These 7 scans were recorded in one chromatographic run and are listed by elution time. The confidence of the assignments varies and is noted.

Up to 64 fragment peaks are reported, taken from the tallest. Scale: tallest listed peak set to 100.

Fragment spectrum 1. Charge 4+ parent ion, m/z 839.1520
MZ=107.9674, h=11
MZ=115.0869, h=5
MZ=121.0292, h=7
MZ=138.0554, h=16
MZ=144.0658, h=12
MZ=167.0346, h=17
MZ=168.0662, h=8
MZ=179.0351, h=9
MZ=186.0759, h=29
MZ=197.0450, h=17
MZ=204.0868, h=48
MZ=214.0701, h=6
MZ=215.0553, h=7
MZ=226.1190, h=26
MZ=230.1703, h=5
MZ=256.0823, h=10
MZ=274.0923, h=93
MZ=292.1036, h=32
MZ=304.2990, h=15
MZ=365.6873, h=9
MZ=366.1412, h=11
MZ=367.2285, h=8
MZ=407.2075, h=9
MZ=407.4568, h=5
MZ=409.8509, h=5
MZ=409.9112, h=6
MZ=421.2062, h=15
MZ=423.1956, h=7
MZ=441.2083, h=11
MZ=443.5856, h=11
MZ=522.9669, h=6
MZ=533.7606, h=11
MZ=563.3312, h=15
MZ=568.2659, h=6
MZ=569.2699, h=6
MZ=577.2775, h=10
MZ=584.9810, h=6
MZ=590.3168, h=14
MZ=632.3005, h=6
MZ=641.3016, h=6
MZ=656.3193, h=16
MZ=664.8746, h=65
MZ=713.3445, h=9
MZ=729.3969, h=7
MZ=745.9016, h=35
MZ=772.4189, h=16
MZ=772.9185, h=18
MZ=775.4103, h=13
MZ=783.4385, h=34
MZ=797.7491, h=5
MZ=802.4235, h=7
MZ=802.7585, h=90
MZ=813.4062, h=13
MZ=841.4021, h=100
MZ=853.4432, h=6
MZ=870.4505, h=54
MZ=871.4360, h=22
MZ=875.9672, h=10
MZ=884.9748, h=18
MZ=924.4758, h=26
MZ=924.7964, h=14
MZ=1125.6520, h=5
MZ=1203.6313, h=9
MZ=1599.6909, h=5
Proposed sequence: no confident match

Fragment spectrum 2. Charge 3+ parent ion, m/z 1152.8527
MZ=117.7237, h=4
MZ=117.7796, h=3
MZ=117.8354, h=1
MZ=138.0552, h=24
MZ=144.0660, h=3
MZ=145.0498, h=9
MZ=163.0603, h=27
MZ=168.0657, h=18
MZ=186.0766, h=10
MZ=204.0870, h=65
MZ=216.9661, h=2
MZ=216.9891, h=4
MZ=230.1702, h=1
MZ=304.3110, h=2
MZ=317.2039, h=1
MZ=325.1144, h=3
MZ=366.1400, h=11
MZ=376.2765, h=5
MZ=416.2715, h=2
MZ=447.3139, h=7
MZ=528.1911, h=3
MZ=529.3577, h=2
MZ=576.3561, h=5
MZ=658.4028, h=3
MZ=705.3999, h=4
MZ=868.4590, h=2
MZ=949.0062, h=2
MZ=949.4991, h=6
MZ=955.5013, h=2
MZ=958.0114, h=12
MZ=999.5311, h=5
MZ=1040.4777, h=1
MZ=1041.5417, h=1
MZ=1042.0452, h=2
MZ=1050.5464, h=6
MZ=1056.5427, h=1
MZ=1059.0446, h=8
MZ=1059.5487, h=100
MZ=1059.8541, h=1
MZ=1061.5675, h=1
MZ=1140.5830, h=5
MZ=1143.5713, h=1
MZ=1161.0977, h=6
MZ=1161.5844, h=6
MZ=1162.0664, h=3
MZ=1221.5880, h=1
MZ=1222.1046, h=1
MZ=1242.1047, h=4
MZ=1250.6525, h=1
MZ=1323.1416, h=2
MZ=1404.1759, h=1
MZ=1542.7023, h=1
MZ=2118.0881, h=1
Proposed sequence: (+229.16)-SVLEN(+1540.53)STSYEEAK(+229.16) with an M+1 precursor
ID confidence: good, 90%
Other contenders: n/a
Share of listed intensity explained: 73%
Cleavages seen: 12 of 12
Source protein: Acid ceramidase (Asah1, Q6P7S1)
Ions assigned:
MZ=117.7237, h=4, ion=n/a
MZ=117.7796, h=3, ion=n/a
MZ=117.8354, h=1, ion=n/a
MZ=138.0552, h=24, ion=ox HexNAc fragment
MZ=144.0660, h=3, ion=ox HexNAc fragment
MZ=145.0498, h=9, ion=n/a
MZ=163.0603, h=27, ion=n/a
MZ=168.0657, h=18, ion=ox HexNAc-2H2O
MZ=186.0766, h=10, ion=ox HexNAc-H2O
MZ=204.0870, h=65, ion=ox HexNAc
MZ=216.9661, h=2, ion=n/a
MZ=216.9891, h=4, ion=n/a
MZ=230.1702, h=1, ion=whole tag
MZ=304.3110, h=2, ion=n/a
MZ=317.2039, h=1, ion=b(1)
MZ=325.1144, h=3, ion=n/a
MZ=366.1400, h=11, ion=ox HexHexNAc
MZ=376.2765, h=5, ion=y(1)
MZ=416.2715, h=2, ion=b(2)
MZ=447.3139, h=7, ion=y(2)
MZ=528.1911, h=3, ion=ox Hex2HexNAc
MZ=529.3577, h=2, ion=b(3)
MZ=576.3561, h=5, ion=y(3)
MZ=658.4028, h=3, ion=b(4)
MZ=705.3999, h=4, ion=y(4)
MZ=868.4590, h=2, ion=y(5)
MZ=949.0062, h=2, ion=n/a
MZ=949.4991, h=6, ion=n/a
MZ=955.5013, h=2, ion=y(6)
MZ=958.0114, h=12, ion=Y0(2+)
MZ=999.5311, h=5, ion=n/a
MZ=1040.4777, h=1, ion=n/a
MZ=1041.5417, h=1, ion=n/a
MZ=1042.0452, h=2, ion=n/a
MZ=1050.5464, h=6, ion=n/a
MZ=1056.5427, h=1, ion=y(7)
MZ=1059.0446, h=8, ion=n/a
MZ=1059.5487, h=100, ion=Y1(2+)
MZ=1059.8541, h=1, ion=n/a
MZ=1061.5675, h=1, ion=n/a
MZ=1140.5830, h=5, ion=n/a
MZ=1143.5713, h=1, ion=y(8)
MZ=1161.0977, h=6, ion=Y2(2+)
MZ=1161.5844, h=6, ion=n/a
MZ=1162.0664, h=3, ion=n/a
MZ=1221.5880, h=1, ion=n/a
MZ=1222.1046, h=1, ion=n/a
MZ=1242.1047, h=4, ion=Y3(2+)
MZ=1250.6525, h=1, ion=n/a
MZ=1323.1416, h=2, ion=Y4(2+)
MZ=1404.1759, h=1, ion=Y5(2+)
MZ=1542.7023, h=1, ion=n/a
MZ=2118.0881, h=1, ion=Y1

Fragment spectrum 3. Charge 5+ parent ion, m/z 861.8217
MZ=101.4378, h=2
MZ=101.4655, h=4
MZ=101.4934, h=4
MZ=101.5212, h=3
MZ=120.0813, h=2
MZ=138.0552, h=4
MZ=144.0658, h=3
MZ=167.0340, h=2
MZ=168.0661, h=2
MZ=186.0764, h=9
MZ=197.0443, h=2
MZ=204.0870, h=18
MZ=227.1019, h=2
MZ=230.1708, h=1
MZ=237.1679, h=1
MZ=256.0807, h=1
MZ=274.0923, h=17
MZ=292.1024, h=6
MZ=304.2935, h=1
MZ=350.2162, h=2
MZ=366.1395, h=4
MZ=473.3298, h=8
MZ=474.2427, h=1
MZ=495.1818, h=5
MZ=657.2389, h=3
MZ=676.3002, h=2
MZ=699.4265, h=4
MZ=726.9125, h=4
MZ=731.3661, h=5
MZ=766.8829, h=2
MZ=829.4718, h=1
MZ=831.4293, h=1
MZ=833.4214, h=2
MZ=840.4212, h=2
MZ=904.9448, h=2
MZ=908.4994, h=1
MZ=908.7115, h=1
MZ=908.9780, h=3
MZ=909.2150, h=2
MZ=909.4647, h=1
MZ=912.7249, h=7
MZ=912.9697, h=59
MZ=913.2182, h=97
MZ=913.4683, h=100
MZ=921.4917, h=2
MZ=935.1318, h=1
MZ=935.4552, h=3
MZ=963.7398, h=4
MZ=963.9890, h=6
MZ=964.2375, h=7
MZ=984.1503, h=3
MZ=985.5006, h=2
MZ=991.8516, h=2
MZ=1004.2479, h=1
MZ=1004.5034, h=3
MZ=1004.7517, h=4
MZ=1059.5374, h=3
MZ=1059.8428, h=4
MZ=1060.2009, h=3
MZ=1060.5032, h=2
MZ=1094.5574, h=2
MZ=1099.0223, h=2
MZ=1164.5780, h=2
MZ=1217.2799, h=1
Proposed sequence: none found

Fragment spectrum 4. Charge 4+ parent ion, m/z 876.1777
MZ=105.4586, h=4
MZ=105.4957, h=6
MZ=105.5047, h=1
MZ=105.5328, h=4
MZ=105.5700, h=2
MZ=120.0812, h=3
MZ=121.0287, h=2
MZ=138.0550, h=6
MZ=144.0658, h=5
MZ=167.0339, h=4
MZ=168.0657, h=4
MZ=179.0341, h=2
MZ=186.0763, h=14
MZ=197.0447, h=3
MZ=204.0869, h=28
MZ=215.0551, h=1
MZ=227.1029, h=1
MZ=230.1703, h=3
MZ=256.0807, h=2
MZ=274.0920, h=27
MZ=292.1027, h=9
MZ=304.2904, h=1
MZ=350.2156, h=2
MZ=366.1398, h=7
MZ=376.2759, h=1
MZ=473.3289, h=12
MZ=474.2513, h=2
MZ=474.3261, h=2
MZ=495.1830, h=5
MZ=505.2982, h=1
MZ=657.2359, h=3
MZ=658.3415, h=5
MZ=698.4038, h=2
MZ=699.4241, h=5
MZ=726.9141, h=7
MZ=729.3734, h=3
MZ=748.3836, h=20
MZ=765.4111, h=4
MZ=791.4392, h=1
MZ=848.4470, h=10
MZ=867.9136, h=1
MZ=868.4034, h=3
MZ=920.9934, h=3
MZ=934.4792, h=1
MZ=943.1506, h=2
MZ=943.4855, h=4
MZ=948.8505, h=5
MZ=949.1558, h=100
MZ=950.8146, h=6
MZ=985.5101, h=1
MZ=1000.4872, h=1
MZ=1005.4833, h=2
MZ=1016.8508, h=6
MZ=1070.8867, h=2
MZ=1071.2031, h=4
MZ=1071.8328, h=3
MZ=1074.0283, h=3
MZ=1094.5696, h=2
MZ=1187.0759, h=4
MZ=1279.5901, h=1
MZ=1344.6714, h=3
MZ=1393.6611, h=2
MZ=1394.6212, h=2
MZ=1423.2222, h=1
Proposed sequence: (+229.16)-GQQDAFEGTTEGPRPQAFPEPK(+229.16) with O-linked sugar of composition HexNAc1Hex1NeuAc1 (+656.228 Da) (unlocalised)
ID confidence: good, 90%
Other contenders: n/a
Ions assigned:
MZ=105.4586, h=4, ion=n/a
MZ=105.4957, h=6, ion=n/a
MZ=105.5047, h=1, ion=n/a
MZ=105.5328, h=4, ion=n/a
MZ=105.5700, h=2, ion=n/a
MZ=120.0812, h=3, ion=imm(F)
MZ=121.0287, h=2, ion=n/a
MZ=138.0550, h=6, ion=ox HexNAc fragment
MZ=144.0658, h=5, ion=ox HexNAc fragment
MZ=167.0339, h=4, ion=n/a
MZ=168.0657, h=4, ion=ox HexNAc-2H2O
MZ=179.0341, h=2, ion=n/a
MZ=186.0763, h=14, ion=ox HexNAc-H2O
MZ=197.0447, h=3, ion=n/a
MZ=204.0869, h=28, ion=ox HexNAc
MZ=215.0551, h=1, ion=n/a
MZ=227.1029, h=1, ion=internal-PE
MZ=230.1703, h=3, ion=whole tag
MZ=256.0807, h=2, ion=n/a
MZ=274.0920, h=27, ion=ox NeuAc-H2O
MZ=292.1027, h=9, ion=ox NeuAc
MZ=304.2904, h=1, ion=n/a
MZ=350.2156, h=2, ion=y(4)(2+)
MZ=366.1398, h=7, ion=ox HexHexNAc
MZ=376.2759, h=1, ion=y(1)
MZ=473.3289, h=12, ion=y(2)
MZ=474.2513, h=2, ion=n/a
MZ=474.3261, h=2, ion=n/a
MZ=495.1830, h=5, ion=n/a
MZ=505.2982, h=1, ion=n/a
MZ=657.2359, h=3, ion=ox HexHexNAcNeuAc
MZ=658.3415, h=5, ion=b(4)
MZ=698.4038, h=2, ion=y(10)(2+)
MZ=699.4241, h=5, ion=y(4)
MZ=726.9141, h=7, ion=y(11)(2+)
MZ=729.3734, h=3, ion=b(5)
MZ=748.3836, h=20, ion=n/a
MZ=765.4111, h=4, ion=n/a
MZ=791.4392, h=1, ion=y(12)(2+)
MZ=848.4470, h=10, ion=n/a
MZ=867.9136, h=1, ion=n/a
MZ=868.4034, h=3, ion=n/a
MZ=920.9934, h=3, ion=y(15)(2+)
MZ=934.4792, h=1, ion=n/a
MZ=943.1506, h=2, ion=n/a
MZ=943.4855, h=4, ion=n/a
MZ=948.8505, h=5, ion=n/a
MZ=949.1558, h=100, ion=Y0(3+)
MZ=950.8146, h=6, ion=n/a
MZ=985.5101, h=1, ion=y(16)(2+)
MZ=1000.4872, h=1, ion=b(17)(2+)
MZ=1005.4833, h=2, ion=b(7)
MZ=1016.8508, h=6, ion=Y1(3+)
MZ=1070.8867, h=2, ion=n/a
MZ=1071.2031, h=4, ion=n/a
MZ=1071.8328, h=3, ion=n/a
MZ=1074.0283, h=3, ion=b(18)(2+)
MZ=1094.5696, h=2, ion=y(18)(2+)
MZ=1187.0759, h=4, ion=b(20)(2+)
MZ=1279.5901, h=1, ion=n/a
MZ=1344.6714, h=3, ion=n/a
MZ=1393.6611, h=2, ion=b(11)
MZ=1394.6212, h=2, ion=n/a
MZ=1423.2222, h=1, ion=Y0(2+)

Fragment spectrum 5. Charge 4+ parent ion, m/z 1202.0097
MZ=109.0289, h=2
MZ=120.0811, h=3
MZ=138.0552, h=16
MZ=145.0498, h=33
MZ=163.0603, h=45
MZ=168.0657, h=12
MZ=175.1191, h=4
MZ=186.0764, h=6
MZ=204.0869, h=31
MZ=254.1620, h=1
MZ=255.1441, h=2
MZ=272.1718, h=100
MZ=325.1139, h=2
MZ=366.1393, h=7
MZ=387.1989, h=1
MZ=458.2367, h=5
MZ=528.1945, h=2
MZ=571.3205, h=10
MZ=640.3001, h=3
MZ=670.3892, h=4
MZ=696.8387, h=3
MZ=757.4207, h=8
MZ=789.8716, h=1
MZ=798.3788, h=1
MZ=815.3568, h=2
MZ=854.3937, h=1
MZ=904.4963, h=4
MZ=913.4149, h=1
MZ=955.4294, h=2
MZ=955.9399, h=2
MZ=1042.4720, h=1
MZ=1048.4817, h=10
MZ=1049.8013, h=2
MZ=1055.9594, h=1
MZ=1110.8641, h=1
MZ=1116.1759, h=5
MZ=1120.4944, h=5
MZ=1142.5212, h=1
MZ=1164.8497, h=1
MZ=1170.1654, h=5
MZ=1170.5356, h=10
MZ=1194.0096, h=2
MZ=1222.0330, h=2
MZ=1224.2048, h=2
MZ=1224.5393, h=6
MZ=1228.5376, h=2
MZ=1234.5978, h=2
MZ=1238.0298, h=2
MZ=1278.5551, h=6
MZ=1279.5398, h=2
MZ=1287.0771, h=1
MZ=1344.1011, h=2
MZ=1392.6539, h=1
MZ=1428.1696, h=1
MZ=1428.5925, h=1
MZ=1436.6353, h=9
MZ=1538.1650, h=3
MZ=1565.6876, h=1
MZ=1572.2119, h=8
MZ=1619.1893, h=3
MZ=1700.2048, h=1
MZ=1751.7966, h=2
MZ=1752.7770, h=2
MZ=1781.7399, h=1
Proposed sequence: (+229.16)-HNN(+1864.63)DTQHIWESDSNEFSVIADPR
ID confidence: good, 90%
Other contenders: n/a
Share of listed intensity explained: 56%
Cleavages seen: 10 of 22
Source protein: Endoplasmin (Hsp90b1, Q66HD0)
Ions assigned:
MZ=109.0289, h=2, ion=n/a
MZ=120.0811, h=3, ion=imm(F)
MZ=138.0552, h=16, ion=ox HexNAc fragment
MZ=145.0498, h=33, ion=n/a
MZ=163.0603, h=45, ion=n/a
MZ=168.0657, h=12, ion=ox HexNAc-2H2O
MZ=175.1191, h=4, ion=y(1)
MZ=186.0764, h=6, ion=ox HexNAc-H2O
MZ=204.0869, h=31, ion=ox HexNAc
MZ=254.1620, h=1, ion=y(2)-H2O
MZ=255.1441, h=2, ion=y(2)-NH3
MZ=272.1718, h=100, ion=y(2)
MZ=325.1139, h=2, ion=n/a
MZ=366.1393, h=7, ion=ox HexHexNAc
MZ=387.1989, h=1, ion=y(3)
MZ=458.2367, h=5, ion=y(4)
MZ=528.1945, h=2, ion=ox Hex2HexNAc
MZ=571.3205, h=10, ion=y(5)
MZ=640.3001, h=3, ion=n/a
MZ=670.3892, h=4, ion=y(6)
MZ=696.8387, h=3, ion=n/a
MZ=757.4207, h=8, ion=y(7)
MZ=789.8716, h=1, ion=n/a
MZ=798.3788, h=1, ion=n/a
MZ=815.3568, h=2, ion=n/a
MZ=854.3937, h=1, ion=n/a
MZ=904.4963, h=4, ion=y(8)
MZ=913.4149, h=1, ion=n/a
MZ=955.4294, h=2, ion=n/a
MZ=955.9399, h=2, ion=n/a
MZ=1042.4720, h=1, ion=n/a
MZ=1048.4817, h=10, ion=Y1(3+)
MZ=1049.8013, h=2, ion=n/a
MZ=1055.9594, h=1, ion=n/a
MZ=1110.8641, h=1, ion=n/a
MZ=1116.1759, h=5, ion=Y2(3+)
MZ=1120.4944, h=5, ion=n/a
MZ=1142.5212, h=1, ion=n/a
MZ=1164.8497, h=1, ion=n/a
MZ=1170.1654, h=5, ion=n/a
MZ=1170.5356, h=10, ion=n/a
MZ=1194.0096, h=2, ion=n/a
MZ=1222.0330, h=2, ion=n/a
MZ=1224.2048, h=2, ion=n/a
MZ=1224.5393, h=6, ion=n/a
MZ=1228.5376, h=2, ion=n/a
MZ=1234.5978, h=2, ion=y(11)
MZ=1238.0298, h=2, ion=n/a
MZ=1278.5551, h=6, ion=n/a
MZ=1279.5398, h=2, ion=n/a
MZ=1287.0771, h=1, ion=n/a
MZ=1344.1011, h=2, ion=n/a
MZ=1392.6539, h=1, ion=n/a
MZ=1428.1696, h=1, ion=n/a
MZ=1428.5925, h=1, ion=n/a
MZ=1436.6353, h=9, ion=n/a
MZ=1538.1650, h=3, ion=n/a
MZ=1565.6876, h=1, ion=n/a
MZ=1572.2119, h=8, ion=n/a
MZ=1619.1893, h=3, ion=n/a
MZ=1700.2048, h=1, ion=n/a
MZ=1751.7966, h=2, ion=y(15)
MZ=1752.7770, h=2, ion=n/a
MZ=1781.7399, h=1, ion=n/a

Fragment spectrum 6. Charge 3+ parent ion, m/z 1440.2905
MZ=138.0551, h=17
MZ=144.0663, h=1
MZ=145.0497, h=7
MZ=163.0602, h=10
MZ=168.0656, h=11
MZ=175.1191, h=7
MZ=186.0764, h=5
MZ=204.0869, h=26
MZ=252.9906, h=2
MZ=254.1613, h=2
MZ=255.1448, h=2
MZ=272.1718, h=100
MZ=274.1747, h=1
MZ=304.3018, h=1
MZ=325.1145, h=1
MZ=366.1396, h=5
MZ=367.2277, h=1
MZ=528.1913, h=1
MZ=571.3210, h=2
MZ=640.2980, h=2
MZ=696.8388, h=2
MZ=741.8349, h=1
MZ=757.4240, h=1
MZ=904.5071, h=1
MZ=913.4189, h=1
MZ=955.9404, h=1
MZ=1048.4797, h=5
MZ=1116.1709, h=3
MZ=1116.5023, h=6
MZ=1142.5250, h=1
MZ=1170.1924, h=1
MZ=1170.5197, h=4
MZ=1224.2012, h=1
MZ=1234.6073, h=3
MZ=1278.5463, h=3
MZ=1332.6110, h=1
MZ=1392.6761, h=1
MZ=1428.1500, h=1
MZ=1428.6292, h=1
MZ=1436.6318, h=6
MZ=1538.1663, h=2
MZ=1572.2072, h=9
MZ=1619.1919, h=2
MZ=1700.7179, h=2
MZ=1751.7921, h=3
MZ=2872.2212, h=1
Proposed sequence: (+229.16)-HNN(+1378.48)DTQHIWESDSNEFSVIADPR
ID confidence: good, 90%
Other contenders: n/a
Share of listed intensity explained: 74%
Cleavages seen: 7 of 22
Source protein: Endoplasmin (Hsp90b1, Q66HD0)
Ions assigned:
MZ=138.0551, h=17, ion=ox HexNAc fragment
MZ=144.0663, h=1, ion=ox HexNAc fragment
MZ=145.0497, h=7, ion=n/a
MZ=163.0602, h=10, ion=n/a
MZ=168.0656, h=11, ion=ox HexNAc-2H2O
MZ=175.1191, h=7, ion=y(1)
MZ=186.0764, h=5, ion=ox HexNAc-H2O
MZ=204.0869, h=26, ion=ox HexNAc
MZ=252.9906, h=2, ion=n/a
MZ=254.1613, h=2, ion=y(2)-H2O
MZ=255.1448, h=2, ion=y(2)-NH3
MZ=272.1718, h=100, ion=y(2)
MZ=274.1747, h=1, ion=n/a
MZ=304.3018, h=1, ion=n/a
MZ=325.1145, h=1, ion=n/a
MZ=366.1396, h=5, ion=ox HexHexNAc
MZ=367.2277, h=1, ion=b(1)
MZ=528.1913, h=1, ion=ox Hex2HexNAc
MZ=571.3210, h=2, ion=y(5)
MZ=640.2980, h=2, ion=n/a
MZ=696.8388, h=2, ion=n/a
MZ=741.8349, h=1, ion=n/a
MZ=757.4240, h=1, ion=y(7)
MZ=904.5071, h=1, ion=n/a
MZ=913.4189, h=1, ion=n/a
MZ=955.9404, h=1, ion=n/a
MZ=1048.4797, h=5, ion=Y1(3+)
MZ=1116.1709, h=3, ion=n/a
MZ=1116.5023, h=6, ion=n/a
MZ=1142.5250, h=1, ion=n/a
MZ=1170.1924, h=1, ion=Y3(3+)
MZ=1170.5197, h=4, ion=Y3(3+) isotope
MZ=1224.2012, h=1, ion=n/a
MZ=1234.6073, h=3, ion=y(11)
MZ=1278.5463, h=3, ion=n/a
MZ=1332.6110, h=1, ion=y(12)-NH3
MZ=1392.6761, h=1, ion=n/a
MZ=1428.1500, h=1, ion=n/a
MZ=1428.6292, h=1, ion=n/a
MZ=1436.6318, h=6, ion=n/a
MZ=1538.1663, h=2, ion=n/a
MZ=1572.2072, h=9, ion=n/a
MZ=1619.1919, h=2, ion=n/a
MZ=1700.7179, h=2, ion=n/a
MZ=1751.7921, h=3, ion=y(15)
MZ=2872.2212, h=1, ion=n/a

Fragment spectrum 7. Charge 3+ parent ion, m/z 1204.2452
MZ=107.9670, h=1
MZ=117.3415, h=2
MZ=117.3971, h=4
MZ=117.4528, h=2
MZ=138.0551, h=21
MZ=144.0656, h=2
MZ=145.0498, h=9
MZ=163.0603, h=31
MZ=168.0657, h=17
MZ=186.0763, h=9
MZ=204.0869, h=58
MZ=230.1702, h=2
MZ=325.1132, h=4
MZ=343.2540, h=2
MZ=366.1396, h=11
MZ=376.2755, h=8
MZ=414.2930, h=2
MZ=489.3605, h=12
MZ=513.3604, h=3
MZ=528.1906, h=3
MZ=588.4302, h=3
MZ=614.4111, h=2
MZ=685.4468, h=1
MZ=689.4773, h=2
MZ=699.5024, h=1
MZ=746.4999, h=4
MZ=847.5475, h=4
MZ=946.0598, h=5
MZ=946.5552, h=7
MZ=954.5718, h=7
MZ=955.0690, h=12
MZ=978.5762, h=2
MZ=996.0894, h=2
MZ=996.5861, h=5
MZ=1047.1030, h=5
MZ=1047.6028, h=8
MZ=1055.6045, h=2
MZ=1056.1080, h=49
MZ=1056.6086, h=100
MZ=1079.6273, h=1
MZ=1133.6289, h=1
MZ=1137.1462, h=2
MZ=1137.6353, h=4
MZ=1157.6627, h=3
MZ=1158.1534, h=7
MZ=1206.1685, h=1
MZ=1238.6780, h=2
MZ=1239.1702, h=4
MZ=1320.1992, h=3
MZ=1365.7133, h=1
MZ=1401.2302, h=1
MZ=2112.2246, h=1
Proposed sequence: (+229.16)-LAVTN(+1702.58)TTMTGTVLK(+229.16)
ID confidence: good, 90%
Other contenders: n/a
Share of listed intensity explained: 75%
Cleavages seen: 12 of 13
Ions assigned:
MZ=107.9670, h=1, ion=n/a
MZ=117.3415, h=2, ion=n/a
MZ=117.3971, h=4, ion=n/a
MZ=117.4528, h=2, ion=n/a
MZ=138.0551, h=21, ion=ox HexNAc fragment
MZ=144.0656, h=2, ion=ox HexNAc fragment
MZ=145.0498, h=9, ion=n/a
MZ=163.0603, h=31, ion=n/a
MZ=168.0657, h=17, ion=ox HexNAc-2H2O
MZ=186.0763, h=9, ion=ox HexNAc-H2O
MZ=204.0869, h=58, ion=ox HexNAc
MZ=230.1702, h=2, ion=whole tag
MZ=325.1132, h=4, ion=n/a
MZ=343.2540, h=2, ion=b(1)
MZ=366.1396, h=11, ion=ox HexHexNAc
MZ=376.2755, h=8, ion=y(1)
MZ=414.2930, h=2, ion=b(2)
MZ=489.3605, h=12, ion=y(2)
MZ=513.3604, h=3, ion=b(3)
MZ=528.1906, h=3, ion=ox Hex2HexNAc
MZ=588.4302, h=3, ion=y(3)
MZ=614.4111, h=2, ion=b(4)
MZ=685.4468, h=1, ion=n/a
MZ=689.4773, h=2, ion=y(4)
MZ=699.5024, h=1, ion=n/a
MZ=746.4999, h=4, ion=y(5)
MZ=847.5475, h=4, ion=y(6)
MZ=946.0598, h=5, ion=n/a
MZ=946.5552, h=7, ion=n/a
MZ=954.5718, h=7, ion=Y0(2+)
MZ=955.0690, h=12, ion=Y0(2+) isotope
MZ=978.5762, h=2, ion=y(7)
MZ=996.0894, h=2, ion=n/a
MZ=996.5861, h=5, ion=n/a
MZ=1047.1030, h=5, ion=n/a
MZ=1047.6028, h=8, ion=n/a
MZ=1055.6045, h=2, ion=n/a
MZ=1056.1080, h=49, ion=Y1(2+)
MZ=1056.6086, h=100, ion=Y1(2+) isotope
MZ=1079.6273, h=1, ion=y(8)
MZ=1133.6289, h=1, ion=n/a
MZ=1137.1462, h=2, ion=n/a
MZ=1137.6353, h=4, ion=n/a
MZ=1157.6627, h=3, ion=n/a
MZ=1158.1534, h=7, ion=n/a
MZ=1206.1685, h=1, ion=n/a
MZ=1238.6780, h=2, ion=Y3(2+)
MZ=1239.1702, h=4, ion=Y3(2+) isotope
MZ=1320.1992, h=3, ion=n/a
MZ=1365.7133, h=1, ion=n/a
MZ=1401.2302, h=1, ion=n/a
MZ=2112.2246, h=1, ion=n/a

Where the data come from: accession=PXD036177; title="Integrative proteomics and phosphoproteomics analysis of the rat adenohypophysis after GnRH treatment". Species of origin: Rattus norvegicus. Sample details: material: adenohypophysis; multiplexed conditions: negative control and GnRH (gonadorelin) treated. The proteins were cleaved with trypsin. Acquisition details: instrument Q Exactive HF, fragmentation HCD.